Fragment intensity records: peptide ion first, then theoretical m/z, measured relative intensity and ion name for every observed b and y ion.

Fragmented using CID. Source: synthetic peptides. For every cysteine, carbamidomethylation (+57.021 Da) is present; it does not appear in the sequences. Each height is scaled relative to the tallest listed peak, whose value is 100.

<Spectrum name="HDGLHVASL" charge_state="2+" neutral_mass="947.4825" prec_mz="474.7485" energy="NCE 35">
<masses>212.1030 219.1339 253.0931 280.6324 290.1711 310.1146 320.1949 330.1666 365.6852 389.2395 406.2191 409.2012 423.1987 526.2984 560.2576 639.3824 659.3260 696.4039 730.3631 811.4308 817.3951</masses>
<heights>1 18 10 34 6 1 2 70 99 6 1 100 7 4 29 1 31 9 20 6 11</heights>
<ion>"b_4^2" "y_2" "b_2" "b_5^2" "y_3" "b_3" "y_6^2" "b_6^2" "b_7^2" "y_4" "y_8^2" "b_8^2" "b_4" "y_5" "b_5" "y_6" "b_6" "y_7" "b_7" "y_8" "b_8"</ion>
</Spectrum>

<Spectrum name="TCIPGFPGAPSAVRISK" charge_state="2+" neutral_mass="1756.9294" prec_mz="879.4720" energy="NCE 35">
<masses>262.0856 347.2289 375.1697 429.2638 472.2224 503.3300 529.2439 541.8195 602.3984 615.3537 673.4355 676.3123 692.3908 706.3612 748.9328 760.4676 762.9032 773.3651 806.4193 830.3865 857.5203 901.4236 928.5574 985.5789 998.4764 1082.6317 1085.5084 1229.7001 1255.6140 1286.7216 1383.7743 1411.7151 1496.8584 1524.7992 1611.8312</masses>
<heights>4 1 5 1 2 3 1 10 1 3 2 16 100 1 13 1 2 3 5 1 37 5 3 5 1 95 1 4 4 5 54 1 3 2 1</heights>
<ion>"b_2" "y_3" "b_3" "y_8^2" "b_4" "y_4" "b_5" "y_11^2" "y_5" "y_12^2" "y_6" "b_6" "y_14^2" "b_14^2" "y_15^2" "y_7" "b_15^2" "b_7" "b_16^2" "b_8" "y_8" "b_9" "y_9" "y_10" "b_10" "y_11" "b_11" "y_12" "b_13" "y_13" "y_14" "b_14" "y_15" "b_15" "b_16"</ion>
</Spectrum>

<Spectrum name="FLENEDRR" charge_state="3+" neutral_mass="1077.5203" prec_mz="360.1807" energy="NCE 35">
<masses>166.1137 175.1190 223.6271 261.1598 288.1484 331.2201 345.1699 390.2024 446.2470 466.2332 504.2453 575.2896 633.2878 689.3325 748.3148</masses>
<heights>9 2 12 26 1 9 16 1 1 100 1 1 1 1 1</heights>
<ion>"y_2^2" "y_1" "y_3^2" "b_2" "y_4^2" "y_2" "y_5^2" "b_3" "y_3" "y_7^2" "b_4" "y_4" "b_5" "y_5" "b_6"</ion>
</Spectrum>

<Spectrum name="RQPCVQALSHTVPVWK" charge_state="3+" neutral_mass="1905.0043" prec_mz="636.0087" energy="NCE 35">
<masses>265.1603 285.1670 321.1630 333.1921 365.2183 382.2197 385.1923 420.7109 432.2605 433.7478 477.2529 477.2638 520.7689 529.3133 533.8058 542.2504 569.3244 589.2984 628.3817 639.8222 641.3188 689.3564 729.4294 737.8828 769.3774 787.4170 811.4296 840.4145 866.4883 875.4589 880.4567 953.4985 953.5203 1040.5305 1066.6044 1137.6415 1177.5895 1265.7001 1278.6372 1377.7056</masses>
<heights>1 4 4 24 2 2 13 21 4 18 25 25 22 52 10 13 12 22 33 16 9 52 36 3 17 100 4 25 52 6 42 53 53 21 7 5 1 1 1 4</heights>
<ion>"y_4^2" "b_2" "b_5^2" "y_2" "y_6^2" "b_3" "b_6^2" "b_7^2" "y_3" "y_7^2" "b_8^2" "y_8^2" "b_9^2" "y_4" "y_9^2" "b_4" "y_10^2" "b_10^2" "y_5" "b_11^2" "b_5" "b_12^2" "y_6" "b_13^2" "b_6" "b_14^2" "y_14^2" "b_7" "y_7" "y_15^2" "b_15^2" "b_8" "y_8" "b_9" "y_9" "y_10" "b_10" "y_11" "b_11" "b_12"</ion>
</Spectrum>

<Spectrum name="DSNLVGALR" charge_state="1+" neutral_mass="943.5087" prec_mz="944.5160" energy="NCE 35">
<masses>288.2030 317.1092 359.2401 416.2616 430.1932 515.3300 529.2617 586.2831 628.4141 657.3203 742.4570 770.4043 829.4890</masses>
<heights>1 1 1 1 3 1 1 1 2 2 2 1 100</heights>
<ion>"y_2" "b_3" "y_3" "y_4" "b_4" "y_5" "b_5" "b_6" "y_6" "b_7" "y_7" "b_8" "y_8"</ion>
</Spectrum>

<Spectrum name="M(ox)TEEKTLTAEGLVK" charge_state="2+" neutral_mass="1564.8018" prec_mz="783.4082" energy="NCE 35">
<masses>246.1812 249.0903 359.2107 359.2653 378.1329 416.2867 425.2048 466.2766 475.7286 507.1755 511.2472 530.3240 545.3293 575.7684 594.8453 604.2792 616.3665 635.2705 659.3666 660.8212 709.8905 710.3554 717.4141 736.3182 830.4982 849.4022 931.5459 950.4500 1021.4871 1059.6409 1150.5297 1188.6835 1207.5511 1317.7261 1320.6351 1418.7737 1419.7036</masses>
<heights>7 12 6 6 8 32 4 1 1 18 2 7 15 4 31 29 25 11 11 9 11 11 45 14 45 14 100 10 6 54 15 38 10 12 18 4 17</heights>
<ion>"y_2" "b_2" "y_7^2" "y_3" "b_3" "y_4" "b_7^2" "y_9^2" "b_8^2" "b_4" "b_9^2" "y_10^2" "y_5" "b_10^2" "y_11^2" "b_11^2" "y_6" "b_5" "y_12^2" "b_12^2" "y_13^2" "b_13^2" "y_7" "b_6" "y_8" "b_7" "y_9" "b_8" "b_9" "y_10" "b_10" "y_11" "b_11" "y_12" "b_12" "y_13" "b_13"</ion>
</Spectrum>

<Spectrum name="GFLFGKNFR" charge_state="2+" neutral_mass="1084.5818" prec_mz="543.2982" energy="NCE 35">
<masses>175.1190 205.0972 282.6663 311.1770 318.1812 322.1874 384.7112 436.2303 441.2532 456.2423 465.2496 514.7874 522.2711 564.3253 621.3467 650.3661 764.4090 768.4152 881.4992 911.4774</masses>
<heights>2 17 2 4 26 5 53 22 81 1 3 15 4 15 100 1 2 83 17 2</heights>
<ion>"y_1" "b_2" "y_4^2" "y_5^2" "b_3" "y_2" "y_6^2" "y_3" "y_7^2" "b_8^2" "b_4" "y_8^2" "b_5" "y_4" "y_5" "b_6" "b_7" "y_6" "y_7" "b_8"</ion>
</Spectrum>

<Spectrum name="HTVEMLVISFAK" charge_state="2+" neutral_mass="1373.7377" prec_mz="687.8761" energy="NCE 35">
<masses>218.1499 239.1139 332.7050 338.1823 356.1783 365.2183 389.2471 405.7126 452.2504 462.2546 467.2249 505.7706 519.2886 565.3344 598.2654 614.8234 619.3467 664.4028 711.3494 777.4869 810.4178 908.5274 923.5019 1010.5339 1037.5699 1136.6384 1157.6023 1228.6394 1237.6860</masses>
<heights>2 25 1 3 2 6 1 3 18 2 7 3 1 14 7 2 1 16 9 14 17 18 15 5 41 100 2 11 40</heights>
<ion>"y_2" "b_2" "y_6^2" "b_3" "b_6^2" "y_3" "y_7^2" "b_7^2" "y_4" "b_8^2" "b_4" "b_9^2" "y_9^2" "y_5" "b_5" "b_11^2" "y_11^2" "y_6" "b_6" "y_7" "b_7" "y_8" "b_8" "b_9" "y_9" "y_10" "b_10" "b_11" "y_11"</ion>
</Spectrum>